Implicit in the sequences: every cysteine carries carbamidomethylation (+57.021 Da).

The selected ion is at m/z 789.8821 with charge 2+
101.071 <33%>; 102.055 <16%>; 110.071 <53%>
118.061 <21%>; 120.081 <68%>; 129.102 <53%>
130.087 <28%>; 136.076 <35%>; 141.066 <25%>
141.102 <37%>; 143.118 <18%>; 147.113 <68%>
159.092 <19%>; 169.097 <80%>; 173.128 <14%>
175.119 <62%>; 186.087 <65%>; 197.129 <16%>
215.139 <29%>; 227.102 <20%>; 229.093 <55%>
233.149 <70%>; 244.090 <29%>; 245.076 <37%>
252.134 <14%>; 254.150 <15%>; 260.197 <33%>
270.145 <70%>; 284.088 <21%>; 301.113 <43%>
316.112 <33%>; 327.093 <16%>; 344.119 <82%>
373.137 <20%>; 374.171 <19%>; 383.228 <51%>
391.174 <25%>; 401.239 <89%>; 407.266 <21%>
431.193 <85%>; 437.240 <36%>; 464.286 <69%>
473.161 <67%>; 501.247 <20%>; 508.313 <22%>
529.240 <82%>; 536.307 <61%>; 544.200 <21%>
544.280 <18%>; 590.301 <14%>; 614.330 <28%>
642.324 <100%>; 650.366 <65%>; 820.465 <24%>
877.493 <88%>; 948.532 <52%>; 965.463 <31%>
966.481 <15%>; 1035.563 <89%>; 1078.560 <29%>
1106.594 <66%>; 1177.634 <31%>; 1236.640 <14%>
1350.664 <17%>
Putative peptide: (+43.01)-GQDEASAGGIWGFIK (99%)
Matched intensity: 45%; Bond coverage: 12 of 14; From protein: Protein PRRC1 (PRRC1, Q96M27); Location: 204-218; Species: Homo sapiens; Order not fixed by the main ion series: G1-Q2, G9-I10
Peak identities:
  147.113 y1
  260.197 y2
  407.266 y3
  464.286 y4
  650.366 y5
  820.465 y7
  877.493 y8
  948.532 y9
  1035.563 y10
  1106.594 y11
  1350.664 y13
  229.093 b2
  344.119 b3
  473.161 b4
  544.200 b5
  129.102 y1-H2O
  130.087 y1-NH3
  327.093 b3-NH3
  186.087 internal-AGG
  316.112 internal-DEA
  373.137 internal-QDE
  391.174 internal-WGF
  101.071 immonium Q
  102.055 immonium E
  120.081 immonium F
  159.092 immonium W

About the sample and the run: Organism: Homo sapiens. Sample details: material: liver tissue; method: LC-MS/MS, Q Exactive HF. The protein sample was treated with trypsin for digestion. Fragmentation type: HCD.